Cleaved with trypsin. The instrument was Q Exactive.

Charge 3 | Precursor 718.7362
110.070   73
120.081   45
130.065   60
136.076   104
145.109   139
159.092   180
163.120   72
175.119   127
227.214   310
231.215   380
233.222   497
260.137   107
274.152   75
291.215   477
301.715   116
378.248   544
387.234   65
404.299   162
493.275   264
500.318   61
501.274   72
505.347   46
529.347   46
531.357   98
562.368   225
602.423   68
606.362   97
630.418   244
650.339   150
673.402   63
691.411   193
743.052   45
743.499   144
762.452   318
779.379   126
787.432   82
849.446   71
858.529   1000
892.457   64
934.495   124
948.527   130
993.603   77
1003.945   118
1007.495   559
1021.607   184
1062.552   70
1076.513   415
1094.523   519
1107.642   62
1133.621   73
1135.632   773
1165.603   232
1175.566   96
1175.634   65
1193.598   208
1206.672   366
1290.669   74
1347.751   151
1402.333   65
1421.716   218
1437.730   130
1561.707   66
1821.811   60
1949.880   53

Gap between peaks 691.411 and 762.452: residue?
Difference 71.041, in line with alanine (A) (residue mass 71.037).

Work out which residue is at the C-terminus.
Lysine [K].

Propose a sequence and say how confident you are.
(+144.10)-K(+144.10)NVLDYNAWAEGTLK(+144.10) (99%)

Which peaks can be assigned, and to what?
291.215 [y1], 404.299 [y2], 505.347 [y3], 562.368 [y4], 691.411 [y5], 762.452 [y6], 948.527 [y7], 630.418 [b3], 743.499 [b4], 858.529 [b5], 1135.632 [b7], 1206.672 [b8], 673.402 [y5-H2O], 602.423 [a3], 1107.642 [a7], 136.076 [imm(Y)], 159.092 [imm(W)], 145.109 [whole tag]
Looks chimeric with: (+144.10)-DLQFEEAAVLR (2+), giving 175.119 [y1], 529.347 [y5], 787.432 [y7], 934.495 [y8], 1062.552 [y9]